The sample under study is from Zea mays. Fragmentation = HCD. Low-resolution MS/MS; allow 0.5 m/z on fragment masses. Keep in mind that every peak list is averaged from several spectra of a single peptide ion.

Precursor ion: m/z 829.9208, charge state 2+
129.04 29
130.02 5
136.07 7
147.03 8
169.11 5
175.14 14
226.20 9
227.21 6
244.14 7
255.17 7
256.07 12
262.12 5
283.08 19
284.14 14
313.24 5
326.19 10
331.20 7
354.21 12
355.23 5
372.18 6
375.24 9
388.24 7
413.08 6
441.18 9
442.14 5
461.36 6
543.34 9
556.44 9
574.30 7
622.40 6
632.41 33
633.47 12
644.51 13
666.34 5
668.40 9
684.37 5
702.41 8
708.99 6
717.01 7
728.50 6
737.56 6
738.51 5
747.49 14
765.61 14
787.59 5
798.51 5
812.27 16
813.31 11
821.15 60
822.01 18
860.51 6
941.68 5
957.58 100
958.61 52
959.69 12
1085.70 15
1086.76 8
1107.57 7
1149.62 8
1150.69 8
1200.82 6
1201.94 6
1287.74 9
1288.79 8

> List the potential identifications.
EGGGASDKPIDSAVLSR
Probability: 99%

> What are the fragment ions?
y9 at 957.58; precursor-H2O++ at 821.15; y9 M+1 at 958.61; y6 at 632.41; b4-H2O at 283.08; y10 at 1085.70; y1 at 175.14; y16++ at 765.61; y7 at 747.49; y12++ at 644.51; b5-H2O at 354.21; y6 M+1 at 633.47; b3-H2O at 226.20; y10++ at 543.34; b6-H2O at 441.18; y3 at 375.24; y12 at 1287.74; y10 M+1 at 1086.76; y12 M+1 at 1288.79; b8 at 702.41; b7 at 574.30; y11 at 1200.82; y8 at 860.51; y11 M+1 at 1201.94; b5 at 372.18; y2 at 262.12; b8-H2O at 684.37; b2-H2O at 169.11

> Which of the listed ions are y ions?
y1, y2, y3, y6, y7, y8, y9, y10, y11, y12 and y16.

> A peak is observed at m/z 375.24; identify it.
The peak at m/z 375.24 is assigned to y3, which represents the last 3 residues (LSR), charge 1+.

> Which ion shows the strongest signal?
The ion observed at m/z 957.58 is y9. It represents the last 9 residues (PIDSAVLSR), charge 1+.